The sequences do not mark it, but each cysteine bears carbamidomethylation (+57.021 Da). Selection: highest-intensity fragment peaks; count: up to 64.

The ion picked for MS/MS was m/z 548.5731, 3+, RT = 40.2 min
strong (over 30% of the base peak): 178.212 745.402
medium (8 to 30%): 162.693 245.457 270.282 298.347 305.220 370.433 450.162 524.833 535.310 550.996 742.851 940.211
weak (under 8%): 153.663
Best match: NSFCCTELNEEIK [about even, 60%]
Matched peaks: y6 745.402

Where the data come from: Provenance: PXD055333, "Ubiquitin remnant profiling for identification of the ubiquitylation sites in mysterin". The sample is from Homo sapiens. Recorded for this sample: strain: HEK293T; material: cells; genotype: mysterin RING finger mutant (H4014N) overexpression; extract: K-ε-GG ubiquitin remnant peptide enrichment. The peptides result from digestion with trypsin. These are HCD spectra acquired on Orbitrap Fusion Lumos.